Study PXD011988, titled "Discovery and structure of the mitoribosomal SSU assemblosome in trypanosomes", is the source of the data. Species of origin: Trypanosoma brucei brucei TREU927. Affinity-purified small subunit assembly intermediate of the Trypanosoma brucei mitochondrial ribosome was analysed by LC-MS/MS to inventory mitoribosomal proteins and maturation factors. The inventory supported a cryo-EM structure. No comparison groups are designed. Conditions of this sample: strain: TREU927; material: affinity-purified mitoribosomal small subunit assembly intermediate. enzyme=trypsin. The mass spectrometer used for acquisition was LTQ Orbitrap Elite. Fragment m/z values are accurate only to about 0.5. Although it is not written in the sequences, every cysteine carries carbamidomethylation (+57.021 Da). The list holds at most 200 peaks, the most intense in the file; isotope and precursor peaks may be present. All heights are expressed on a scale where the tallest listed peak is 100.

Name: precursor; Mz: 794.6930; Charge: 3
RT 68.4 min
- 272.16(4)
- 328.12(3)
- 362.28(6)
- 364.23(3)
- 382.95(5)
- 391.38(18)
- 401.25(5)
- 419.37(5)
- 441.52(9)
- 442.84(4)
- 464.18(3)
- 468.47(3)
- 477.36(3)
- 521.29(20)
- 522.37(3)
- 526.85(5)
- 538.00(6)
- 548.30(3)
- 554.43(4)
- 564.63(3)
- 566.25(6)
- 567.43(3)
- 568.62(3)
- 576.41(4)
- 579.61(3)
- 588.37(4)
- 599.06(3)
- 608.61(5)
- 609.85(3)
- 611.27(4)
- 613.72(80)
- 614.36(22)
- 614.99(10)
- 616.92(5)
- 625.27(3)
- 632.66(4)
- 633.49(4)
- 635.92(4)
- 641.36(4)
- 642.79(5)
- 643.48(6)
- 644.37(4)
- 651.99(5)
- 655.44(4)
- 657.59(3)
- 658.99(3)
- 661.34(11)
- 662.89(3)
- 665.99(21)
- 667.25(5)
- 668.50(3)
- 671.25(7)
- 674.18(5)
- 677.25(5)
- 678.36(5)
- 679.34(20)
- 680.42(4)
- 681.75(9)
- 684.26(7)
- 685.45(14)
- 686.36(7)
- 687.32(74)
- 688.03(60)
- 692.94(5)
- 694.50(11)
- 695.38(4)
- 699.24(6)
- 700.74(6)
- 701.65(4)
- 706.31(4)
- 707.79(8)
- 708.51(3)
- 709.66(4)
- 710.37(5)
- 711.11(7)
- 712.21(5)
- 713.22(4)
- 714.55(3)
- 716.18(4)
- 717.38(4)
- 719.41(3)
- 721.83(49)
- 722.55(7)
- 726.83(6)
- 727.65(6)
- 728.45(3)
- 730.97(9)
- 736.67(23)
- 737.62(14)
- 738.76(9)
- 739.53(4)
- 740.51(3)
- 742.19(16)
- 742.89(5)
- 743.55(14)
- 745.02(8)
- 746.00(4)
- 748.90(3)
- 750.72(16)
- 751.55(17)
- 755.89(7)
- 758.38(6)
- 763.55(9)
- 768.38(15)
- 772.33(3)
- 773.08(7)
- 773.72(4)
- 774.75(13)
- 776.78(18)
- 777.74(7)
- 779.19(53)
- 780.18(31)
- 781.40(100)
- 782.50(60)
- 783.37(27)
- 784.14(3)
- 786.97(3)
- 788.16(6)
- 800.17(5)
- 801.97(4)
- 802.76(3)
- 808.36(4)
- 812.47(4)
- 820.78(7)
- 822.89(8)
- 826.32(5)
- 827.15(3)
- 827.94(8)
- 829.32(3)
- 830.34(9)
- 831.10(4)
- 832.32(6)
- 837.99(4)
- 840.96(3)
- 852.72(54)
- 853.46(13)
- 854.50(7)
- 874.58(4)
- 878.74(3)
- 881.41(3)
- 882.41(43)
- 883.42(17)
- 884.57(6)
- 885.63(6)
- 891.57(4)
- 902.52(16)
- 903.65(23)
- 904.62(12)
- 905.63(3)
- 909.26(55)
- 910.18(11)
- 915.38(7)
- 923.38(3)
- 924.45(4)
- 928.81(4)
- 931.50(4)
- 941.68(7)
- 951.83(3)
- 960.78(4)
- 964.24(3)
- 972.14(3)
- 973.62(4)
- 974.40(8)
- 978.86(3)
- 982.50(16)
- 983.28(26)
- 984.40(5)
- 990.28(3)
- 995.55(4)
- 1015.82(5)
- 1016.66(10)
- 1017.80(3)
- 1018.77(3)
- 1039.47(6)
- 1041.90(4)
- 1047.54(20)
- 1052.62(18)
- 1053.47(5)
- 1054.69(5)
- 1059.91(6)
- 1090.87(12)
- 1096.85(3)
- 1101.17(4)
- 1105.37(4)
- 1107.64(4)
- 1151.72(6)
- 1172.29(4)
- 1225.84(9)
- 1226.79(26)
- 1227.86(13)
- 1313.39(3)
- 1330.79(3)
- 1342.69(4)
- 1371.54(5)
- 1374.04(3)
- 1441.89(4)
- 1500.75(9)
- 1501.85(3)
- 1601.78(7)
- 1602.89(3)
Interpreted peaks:
y4 464.18
y5 +G 521.29
y6 +Y 684.26
y7 +P 781.40
y7++ 391.38
y8 +T 882.41
y9 +I 995.55
y10 +G 1052.62
y13++ +PNV 681.75
y15++ +D(+21.98)G 779.19
y16++ +F 852.72
y17++ +I 909.26
y18++ +F 982.50
y20++ +SE 1090.87
b5 566.25
b6 +I 679.34
b7 +F 826.32
b12++ 665.99
b13++ +G 694.50
b14 +I 1500.75
b14++ 750.72
b15 +T 1601.78
b3-H2O 272.16
b6-H2O 661.34
b13-H2O++ 685.45
y5 M+1 522.37
b5 M+1 567.43
b6 M+1 680.42
y7 M+1 782.50
b7 M+1 827.15
y8 M+1 883.42
y10 M+1 1053.47
b14 M+1 1501.85
b15 M+1 1602.89
Top hit: DSSEFIFDGPNVGITPYGGMTR and a sodium ion in place of a proton (+21.982 Da), position not fixed by the fragments (0.90)
Protein: Enoyl-CoA hydratase/isomerase domain-containing protein (Tb11.01.1910, Q383R4) | Species: Trypanosoma brucei | Observed mass: 2381.057 Da